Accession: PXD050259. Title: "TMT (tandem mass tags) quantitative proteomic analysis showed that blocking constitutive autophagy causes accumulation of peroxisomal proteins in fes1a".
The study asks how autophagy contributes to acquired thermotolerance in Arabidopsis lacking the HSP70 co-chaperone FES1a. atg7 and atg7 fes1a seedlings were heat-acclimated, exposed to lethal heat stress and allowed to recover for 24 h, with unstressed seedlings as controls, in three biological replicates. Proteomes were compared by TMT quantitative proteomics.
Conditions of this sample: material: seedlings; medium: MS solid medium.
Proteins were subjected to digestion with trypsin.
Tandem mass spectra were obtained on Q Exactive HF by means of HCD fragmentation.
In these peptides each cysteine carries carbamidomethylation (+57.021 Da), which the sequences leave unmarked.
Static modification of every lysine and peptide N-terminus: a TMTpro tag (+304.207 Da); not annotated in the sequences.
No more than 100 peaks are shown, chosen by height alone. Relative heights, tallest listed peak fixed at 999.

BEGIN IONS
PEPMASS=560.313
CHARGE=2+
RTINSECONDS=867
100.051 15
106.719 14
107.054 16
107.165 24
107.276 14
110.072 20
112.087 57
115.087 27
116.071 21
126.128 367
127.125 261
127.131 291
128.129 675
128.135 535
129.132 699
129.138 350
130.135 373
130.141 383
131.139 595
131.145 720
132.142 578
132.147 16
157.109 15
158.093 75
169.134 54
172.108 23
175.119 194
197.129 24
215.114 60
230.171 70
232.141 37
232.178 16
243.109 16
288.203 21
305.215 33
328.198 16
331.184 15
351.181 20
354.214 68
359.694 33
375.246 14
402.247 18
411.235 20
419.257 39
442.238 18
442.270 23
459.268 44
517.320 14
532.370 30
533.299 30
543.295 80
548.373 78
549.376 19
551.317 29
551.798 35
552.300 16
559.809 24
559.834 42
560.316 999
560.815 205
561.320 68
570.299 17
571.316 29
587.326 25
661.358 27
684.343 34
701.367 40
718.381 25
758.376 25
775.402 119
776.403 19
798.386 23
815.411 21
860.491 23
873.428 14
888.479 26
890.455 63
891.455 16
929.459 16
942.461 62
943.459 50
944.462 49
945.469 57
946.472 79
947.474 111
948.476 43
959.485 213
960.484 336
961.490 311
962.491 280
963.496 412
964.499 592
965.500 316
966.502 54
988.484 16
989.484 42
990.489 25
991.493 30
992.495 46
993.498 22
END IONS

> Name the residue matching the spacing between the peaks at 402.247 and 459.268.
That is a gap of 57.021, so it matches glycine (G) (residue mass 57.021).

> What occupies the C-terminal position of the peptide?
R (arginine).

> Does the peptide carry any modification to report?
No modification to report.

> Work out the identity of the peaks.
immonium R-NH3	112.087
reporter ion	126.128
reporter ion	127.125
reporter ion	127.131
reporter ion	128.129
reporter ion	128.135
reporter ion	129.132
reporter ion	129.138
reporter ion	130.135
reporter ion	130.141
reporter ion	131.139
reporter ion	131.145
reporter ion	132.142
reporter ion	132.147
y1-H2O	157.109
y1-NH3	158.093
y1	175.119
y2-NH3	215.114
y2	232.141
internal QGG	243.109
intact tag	305.215
y3-NH3	328.198
y4	402.247
b1	419.257
y5-NH3	442.238
y5	459.268
b2	533.299
prec-NH3++	551.798
prec-NH3++ 13C	552.300
prec++	560.316
prec++ 13C	560.815
prec++ 13C2	561.320
y6-NH3	570.299
y6	587.326
b3	661.358
y7-NH3	684.343
y7	701.367
b4	718.381
b5-NH3	758.376
b5	775.402
b5 13C	776.403
a6	860.491
b6	888.479

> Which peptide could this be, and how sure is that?
NNQGGIGR [high, 99%]